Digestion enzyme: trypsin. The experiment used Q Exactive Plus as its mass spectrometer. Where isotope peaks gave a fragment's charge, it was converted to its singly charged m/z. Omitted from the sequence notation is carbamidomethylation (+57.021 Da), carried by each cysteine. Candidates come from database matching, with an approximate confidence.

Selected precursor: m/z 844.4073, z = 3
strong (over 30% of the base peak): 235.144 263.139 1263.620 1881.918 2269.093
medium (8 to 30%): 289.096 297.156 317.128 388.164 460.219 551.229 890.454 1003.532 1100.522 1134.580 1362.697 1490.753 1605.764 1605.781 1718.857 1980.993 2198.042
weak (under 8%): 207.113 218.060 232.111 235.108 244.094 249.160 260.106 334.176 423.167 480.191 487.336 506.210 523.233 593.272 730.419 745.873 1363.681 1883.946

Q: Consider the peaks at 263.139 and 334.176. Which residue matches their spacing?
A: The match is alanine (A): gap 71.037, residue mass 71.037.

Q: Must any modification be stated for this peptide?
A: No.

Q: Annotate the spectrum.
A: 487.336 y4 | 730.419 y6 +NE | 890.454 y7 +C | 1003.532 y8 +I | 1134.580 y9 +M | 1263.620 y10 +E | 1362.697 y11 +V | 1490.753 y12 +Q | 745.873 y12^2 | 1605.764 y13 +D | 1718.857 y14 +I | 1881.918 y15 +Y | 1980.993 y16 +V | 2198.042 y18 +GC | 2269.093 y19 +A | 263.139 b2 +VY | 334.176 b3 +A | 551.229 b5 +GC | 235.144 a2 | 523.233 a5 | 207.113 int(YA-CO) | 218.060 int(GC) | 232.111 int(CV-CO) | 235.108 int(YA) | 244.094 int(DQ) | 260.106 int(CV) | 289.096 int(AGC) | 317.128 int(GCV) | 388.164 int(ICN) | 423.167 int(CVY) | 480.191 int(GCVY)

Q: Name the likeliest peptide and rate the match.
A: VYAGCVYIDQVEMICNELARK (0.99)

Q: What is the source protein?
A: Serine hydroxymethyltransferase (glyA, A0A060HMT8), residues 78 to 98.

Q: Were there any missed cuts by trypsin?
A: 1, namely after R20.